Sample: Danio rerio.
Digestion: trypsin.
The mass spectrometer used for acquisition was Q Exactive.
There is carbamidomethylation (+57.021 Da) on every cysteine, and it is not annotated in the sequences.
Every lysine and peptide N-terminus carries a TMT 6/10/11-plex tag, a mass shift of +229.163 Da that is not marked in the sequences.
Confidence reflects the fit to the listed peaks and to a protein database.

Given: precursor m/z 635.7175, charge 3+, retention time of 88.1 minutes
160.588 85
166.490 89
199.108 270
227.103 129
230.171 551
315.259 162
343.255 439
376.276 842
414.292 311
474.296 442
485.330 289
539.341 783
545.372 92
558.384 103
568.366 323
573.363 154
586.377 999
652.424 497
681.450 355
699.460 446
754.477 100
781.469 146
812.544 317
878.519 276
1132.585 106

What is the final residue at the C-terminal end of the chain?
Lysine, K.

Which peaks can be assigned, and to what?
[(376.28, "y1+ +K"), (539.34, "y2+ +Y"), (652.42, "y3+ +L"), (781.47, "y4+ +E"), (878.52, "y5+ +P"), (343.26, "b1+ +I"), (414.29, "b2+ +A"), (485.33, "b3+ +A"), (586.38, "b4+ +T"), (699.46, "b5+ +I"), (812.54, "b6+ +L"), (568.37, "b4-H2O+"), (681.45, "b5-H2O+"), (315.26, "a1+"), (558.38, "a4+"), (199.11, "internal-TP"), (227.10, "internal-PE"), (230.17, "cleaved tag")]

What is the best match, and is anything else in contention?
IAATILNTPELYK
Conf.: 99%
Also possible: none close

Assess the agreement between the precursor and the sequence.
Expected m/z 635.7202; deviation -4.3 ppm.